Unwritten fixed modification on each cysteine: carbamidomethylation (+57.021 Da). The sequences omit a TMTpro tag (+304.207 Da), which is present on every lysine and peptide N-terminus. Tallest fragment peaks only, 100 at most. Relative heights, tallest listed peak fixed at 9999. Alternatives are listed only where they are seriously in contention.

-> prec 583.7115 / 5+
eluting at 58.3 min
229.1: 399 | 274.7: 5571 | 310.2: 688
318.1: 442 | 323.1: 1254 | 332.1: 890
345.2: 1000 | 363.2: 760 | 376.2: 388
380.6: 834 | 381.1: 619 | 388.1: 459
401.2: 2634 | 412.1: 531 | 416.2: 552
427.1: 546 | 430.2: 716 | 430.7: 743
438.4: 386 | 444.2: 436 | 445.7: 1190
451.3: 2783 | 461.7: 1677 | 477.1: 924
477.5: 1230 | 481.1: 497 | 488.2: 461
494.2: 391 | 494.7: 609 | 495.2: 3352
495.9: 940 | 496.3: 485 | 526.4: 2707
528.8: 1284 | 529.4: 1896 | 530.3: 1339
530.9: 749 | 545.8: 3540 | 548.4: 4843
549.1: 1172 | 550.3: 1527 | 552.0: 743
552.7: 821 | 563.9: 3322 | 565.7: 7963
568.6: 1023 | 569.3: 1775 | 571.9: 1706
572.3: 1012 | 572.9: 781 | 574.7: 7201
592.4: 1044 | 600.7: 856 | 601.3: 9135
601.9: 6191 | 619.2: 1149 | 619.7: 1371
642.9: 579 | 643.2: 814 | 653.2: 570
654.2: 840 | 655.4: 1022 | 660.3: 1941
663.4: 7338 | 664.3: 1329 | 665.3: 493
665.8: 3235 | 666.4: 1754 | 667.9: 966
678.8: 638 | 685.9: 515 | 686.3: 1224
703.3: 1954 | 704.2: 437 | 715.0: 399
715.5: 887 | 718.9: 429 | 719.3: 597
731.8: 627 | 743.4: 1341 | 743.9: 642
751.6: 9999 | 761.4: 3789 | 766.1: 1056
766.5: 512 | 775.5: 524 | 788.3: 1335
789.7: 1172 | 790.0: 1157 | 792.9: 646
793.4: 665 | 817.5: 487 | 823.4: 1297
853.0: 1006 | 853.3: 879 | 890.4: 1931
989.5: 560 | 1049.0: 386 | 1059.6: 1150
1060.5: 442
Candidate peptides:
* AESAPVEAPEAEVEPERAEAPK	0.99
PTMs: only the fixed ones
Monoisotopic mass: 2913.5217 Da
Error: -0.2 ppm
Matched intensity: 33%
Bonds covered: 9 of 21
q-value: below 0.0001
Species: Streptomyces formicae
Fragment annotation: y18^3+ (751.6) | y3-H2O or y8^2+ (601.3) | b4 (663.4) | y2^2+ (274.7) | y2 (548.4) | y9^2+ (665.8) | y1 (451.3) | y14^3+ or y3 (619.7) | b12^2+ (743.4) | b4 M+1 (664.3) | y16^3+ (686.3) | b8 (1059.6) | b3 (592.4) | y10^2+ (715.5) | b8 M+1 (1060.5) | b1 (376.2)

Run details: Origin (species): Streptomyces formicae. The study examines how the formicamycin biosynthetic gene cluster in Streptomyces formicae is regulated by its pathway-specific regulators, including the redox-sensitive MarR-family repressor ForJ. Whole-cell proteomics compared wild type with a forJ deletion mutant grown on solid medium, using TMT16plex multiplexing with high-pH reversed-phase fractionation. Experimental condition: material: whole-cell biomass; medium: SFM agar; time: 5 days growth. Enzyme used for proteolysis: trypsin. Recorded with CID fragmentation (instrument: Orbitrap Eclipse). Fragments were measured at unit resolution, so match them within 0.5 m/z.